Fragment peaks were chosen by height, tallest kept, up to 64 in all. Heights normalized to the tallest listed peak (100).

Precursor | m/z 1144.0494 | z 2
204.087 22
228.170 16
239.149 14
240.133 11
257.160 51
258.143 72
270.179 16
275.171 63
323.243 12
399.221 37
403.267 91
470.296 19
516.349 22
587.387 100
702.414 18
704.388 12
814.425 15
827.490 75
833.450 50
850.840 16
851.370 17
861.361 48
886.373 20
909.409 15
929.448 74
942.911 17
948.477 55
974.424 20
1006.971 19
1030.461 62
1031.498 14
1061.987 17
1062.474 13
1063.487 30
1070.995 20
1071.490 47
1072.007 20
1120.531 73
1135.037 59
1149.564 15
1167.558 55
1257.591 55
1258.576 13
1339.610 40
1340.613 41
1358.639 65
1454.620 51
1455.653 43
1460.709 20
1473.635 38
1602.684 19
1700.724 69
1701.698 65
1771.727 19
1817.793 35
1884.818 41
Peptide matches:
* VKLESQEDTHGDDMDALKQK (prob. 0.98)
Modifications: none; Formula: C94H155N27O37S; Theoretical neutral mass: 2286.0798 Da; Error: +1.9 ppm; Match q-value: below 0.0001; Stretches of unproven order: V1-K2, L3-E4, S5-Q6, G11-D12
Peak labels: y5 587.387; y3 403.267; b8 929.448; y10 1120.531; y2-NH3 258.143; b15 1700.724; y12 1358.639; y2 275.171; y18^2+ 1030.461; precursor-H2O^2+ 1135.037; y8 948.477; y11 1257.591; b10 1167.558; y2-H2O 257.160; b13 1454.620; y7 833.450; b19^2+ isotope 1071.490; y13-H2O 1455.653; y12-H2O 1340.613; b17 1884.818; b12 1339.610; y13 1473.635; y16 1817.793; y4 516.349; b19^2+ 1070.995; b16^2+ 886.373; y14 1602.684; b4 470.296; b16 1771.727; b18^2+ 1006.971; y6 702.414; b17^2+ 942.911; b19-H2O^2+ 1061.987; b15^2+ 850.840; b2 228.170; b7 814.425; b10-H2O 1149.564; y16^2+ 909.409; b19-NH3^2+ 1062.474; b3-H2O 323.243

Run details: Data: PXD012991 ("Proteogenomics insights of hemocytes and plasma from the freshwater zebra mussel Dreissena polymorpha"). The specimen is from Dreissena polymorpha. The protein sample was treated with trypsin for digestion. Spectra were acquired on Q Exactive.